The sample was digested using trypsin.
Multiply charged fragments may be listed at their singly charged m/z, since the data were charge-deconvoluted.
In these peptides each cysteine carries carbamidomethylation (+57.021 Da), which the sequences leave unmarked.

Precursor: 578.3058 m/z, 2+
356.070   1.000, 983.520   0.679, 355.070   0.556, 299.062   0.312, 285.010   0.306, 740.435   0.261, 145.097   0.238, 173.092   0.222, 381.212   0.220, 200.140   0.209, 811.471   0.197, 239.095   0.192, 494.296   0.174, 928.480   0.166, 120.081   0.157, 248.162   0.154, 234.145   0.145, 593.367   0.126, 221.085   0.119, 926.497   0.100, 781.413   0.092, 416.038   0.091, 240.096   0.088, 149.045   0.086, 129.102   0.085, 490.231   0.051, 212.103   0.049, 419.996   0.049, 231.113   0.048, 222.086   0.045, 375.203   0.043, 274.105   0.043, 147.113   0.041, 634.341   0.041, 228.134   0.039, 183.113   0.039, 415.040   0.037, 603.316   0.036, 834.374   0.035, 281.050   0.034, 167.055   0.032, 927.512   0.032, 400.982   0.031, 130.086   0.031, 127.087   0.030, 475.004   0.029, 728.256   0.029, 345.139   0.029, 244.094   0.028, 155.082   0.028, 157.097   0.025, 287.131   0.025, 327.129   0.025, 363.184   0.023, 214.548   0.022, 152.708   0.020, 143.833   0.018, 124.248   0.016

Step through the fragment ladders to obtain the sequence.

The neutral mass calculated from the precursor m/z 578.3058 and charge 2+ is 1154.597 Da.

In the y series, reading runs from the C-terminus and begins at water plus a proton (19.018):
y1 147.113: +128.095 = K
y2 234.145: +87.032 = S
y3 381.212: +147.067 = F
y4 494.296: +113.084 = L/I
y5 593.367: +99.071 = V
y6 740.435: +147.068 = F
y7 811.471: +71.036 = A
y8 926.497: +115.026 = D
y9 983.520: +57.023 = G
Spacing between the final y ion and MH+: 172.08 = a mass that would fit A + T

In the b series, reading runs from the N-terminus and begins at a proton (1.007):
b2 173.092: +172.085 = a mass that would fit A + T
b4 345.139: +172.047 = a mass that would fit D + G

Result: {172.085}GDAFVLFSK, incomplete where a mass is shown. L = Leu or Ile.

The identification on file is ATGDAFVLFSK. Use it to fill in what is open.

172.085 = AT (calculated 172.085)
The whole peptide comes to 1154.597 Da, against 1154.597 measured.

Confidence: 99%
Annotation: {"983.520": "y(9)", "740.435": "y(6)", "145.097": "a(2)", "173.092": "b(2)", "381.212": "y(3)", "811.471": "y(7)", "494.296": "y(4)", "120.081": "immonium F", "234.145": "y(2)", "593.367": "y(5)", "926.497": "y(8)", "129.102": "y(1)-H2O", "212.103": "b(3)-H2O", "274.105": "internal TGD", "147.113": "y(1)", "130.086": "y(1)-NH3", "345.139": "b(4)", "244.094": "internal GDA", "155.082": "b(2)-H2O", "327.129": "b(4)-H2O"}